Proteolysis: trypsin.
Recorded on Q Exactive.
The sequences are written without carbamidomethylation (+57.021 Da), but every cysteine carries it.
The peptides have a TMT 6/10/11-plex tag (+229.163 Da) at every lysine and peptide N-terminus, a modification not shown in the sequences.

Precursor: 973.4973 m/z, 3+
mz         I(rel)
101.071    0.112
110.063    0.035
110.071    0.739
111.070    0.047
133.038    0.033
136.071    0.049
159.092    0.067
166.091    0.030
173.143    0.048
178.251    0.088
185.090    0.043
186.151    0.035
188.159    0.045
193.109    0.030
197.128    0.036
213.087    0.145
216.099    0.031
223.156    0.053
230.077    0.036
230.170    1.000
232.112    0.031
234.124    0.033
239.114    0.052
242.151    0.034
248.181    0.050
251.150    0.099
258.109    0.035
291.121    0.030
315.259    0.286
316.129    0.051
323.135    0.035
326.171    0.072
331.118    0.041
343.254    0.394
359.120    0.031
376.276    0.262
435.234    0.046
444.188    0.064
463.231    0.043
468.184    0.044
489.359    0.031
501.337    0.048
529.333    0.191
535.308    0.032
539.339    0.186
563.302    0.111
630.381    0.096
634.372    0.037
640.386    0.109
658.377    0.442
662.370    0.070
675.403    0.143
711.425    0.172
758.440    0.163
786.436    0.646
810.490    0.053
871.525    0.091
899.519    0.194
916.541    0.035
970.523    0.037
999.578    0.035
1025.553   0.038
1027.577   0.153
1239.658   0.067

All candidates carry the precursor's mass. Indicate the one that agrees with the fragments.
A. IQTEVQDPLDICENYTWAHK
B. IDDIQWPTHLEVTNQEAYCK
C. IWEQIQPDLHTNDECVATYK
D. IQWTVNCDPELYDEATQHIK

Candidate C.

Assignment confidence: confident, 99%
Peak identities:
376.276: y1
539.339: y2
640.386: y3
711.425: y4
810.490: y5
970.523: y6
343.254: b1
529.333: b2
658.377: b3
786.436: b4
899.519: b5
1027.577: b6
1239.658: b8
315.259: a1
501.337: a2
630.381: a3
758.440: a4
871.525: a5
999.578: a6
185.090: internal-PD-CO
213.087: internal-PD
216.099: internal-TN
223.156: internal-LH-CO
230.077: internal-ND
239.114: internal-HT
242.151: internal-QI
251.150: internal-LH
258.109: internal-EQ
316.129: internal-WE
326.171: internal-PDL
359.120: internal-NDE
444.188: internal-WEQ
463.231: internal-PDLH
468.184: internal-HTND
101.071: imm Q
110.071: imm H
159.092: imm W
230.170: whole tag